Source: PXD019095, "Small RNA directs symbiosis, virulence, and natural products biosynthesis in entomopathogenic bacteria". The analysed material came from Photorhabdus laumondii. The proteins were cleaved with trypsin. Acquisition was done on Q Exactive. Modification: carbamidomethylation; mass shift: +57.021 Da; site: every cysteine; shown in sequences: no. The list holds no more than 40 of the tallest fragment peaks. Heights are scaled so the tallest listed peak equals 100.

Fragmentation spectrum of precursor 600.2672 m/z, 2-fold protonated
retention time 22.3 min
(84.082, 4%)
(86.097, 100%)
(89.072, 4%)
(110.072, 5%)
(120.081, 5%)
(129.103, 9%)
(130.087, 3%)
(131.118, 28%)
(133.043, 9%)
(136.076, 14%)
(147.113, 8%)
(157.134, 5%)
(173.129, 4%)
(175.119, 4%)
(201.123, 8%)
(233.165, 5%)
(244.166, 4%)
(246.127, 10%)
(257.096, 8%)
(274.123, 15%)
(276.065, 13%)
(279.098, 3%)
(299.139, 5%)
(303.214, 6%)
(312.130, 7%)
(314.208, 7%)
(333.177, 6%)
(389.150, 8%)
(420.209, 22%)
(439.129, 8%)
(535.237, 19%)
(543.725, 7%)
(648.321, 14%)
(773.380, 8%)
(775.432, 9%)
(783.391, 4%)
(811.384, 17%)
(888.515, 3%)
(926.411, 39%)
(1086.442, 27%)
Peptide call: ICDYIDSGEK (near certain)
PTMs: only the fixed ones | Formula: C50H78N12O20S | Precursor mass error: +1.9 ppm | Backbone bonds with an ion: 8 of 9 | Source protein: methylmalonate-semialdehyde dehydrogenase (CoA acylating) (mmsA, A0A6L9JF16) | Protein positions: 335-344 | Neutral mass: 1198.520 Da | Order not fixed by the main ion series: G8-E9
Assignments: 86.097 (L/I immonium), 926.411 (y8), 1086.442 (y9), 420.209 (y4), 535.237 (y5), 811.384 (y7), 274.123 (b2), 136.076 (Y immonium), 648.321 (y6), 276.065 (CD internal), 246.127 (a2), 129.103 (y1-H2O), 133.043 (C(cam) immonium), 439.129 (CDY internal), 389.150 (b3), 147.113 (y1), 543.725 (y9++), 333.177 (y3), 84.082 (K-NH3 immonium), 279.098 (DY internal), 130.087 (y1-NH3)